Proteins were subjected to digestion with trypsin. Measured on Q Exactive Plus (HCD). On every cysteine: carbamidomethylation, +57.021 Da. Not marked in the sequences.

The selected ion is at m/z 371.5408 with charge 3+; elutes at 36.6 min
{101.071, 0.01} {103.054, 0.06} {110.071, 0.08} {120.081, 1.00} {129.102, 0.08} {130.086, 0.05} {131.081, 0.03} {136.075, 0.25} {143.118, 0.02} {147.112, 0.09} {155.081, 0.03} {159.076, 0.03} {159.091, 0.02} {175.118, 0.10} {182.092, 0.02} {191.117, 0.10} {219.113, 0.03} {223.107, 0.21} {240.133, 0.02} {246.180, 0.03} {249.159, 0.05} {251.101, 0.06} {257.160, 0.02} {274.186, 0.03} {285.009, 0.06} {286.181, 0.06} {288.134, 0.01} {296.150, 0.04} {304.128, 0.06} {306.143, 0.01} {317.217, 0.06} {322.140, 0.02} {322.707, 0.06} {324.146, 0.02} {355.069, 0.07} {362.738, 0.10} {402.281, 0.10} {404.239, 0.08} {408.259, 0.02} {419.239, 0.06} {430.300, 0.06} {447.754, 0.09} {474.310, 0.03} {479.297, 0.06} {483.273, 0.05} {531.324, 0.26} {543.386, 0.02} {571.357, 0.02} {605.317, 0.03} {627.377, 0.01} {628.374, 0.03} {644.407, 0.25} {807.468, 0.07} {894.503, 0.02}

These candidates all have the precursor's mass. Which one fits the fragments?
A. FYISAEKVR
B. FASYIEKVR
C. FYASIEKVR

(B)
Matched ions (b and y): 5 for A, 13 for B and 7 for C.

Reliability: 99%
Peak labels: 120.08: imm(F), 131.08: AS-CO internal, 136.08: imm(Y), 159.08: AS internal, 175.12: y(1), 191.12: a(2), 219.11: b(2), 223.11: SY-CO internal, 251.10: SY internal, 257.16: y(2)-NH3, 274.19: y(2), 288.13: b(3)-H2O, 304.13: ASY-H2O internal, 306.14: b(3), 322.14: ASY internal, 322.71: y(5)^2+, 402.28: y(3), 404.24: y(6)^2+, 447.75: y(7)^2+, 483.27: y(8)^2+, 531.32: y(4), 627.38: y(5)-NH3, 644.41: y(5), 807.47: y(6), 894.50: y(7)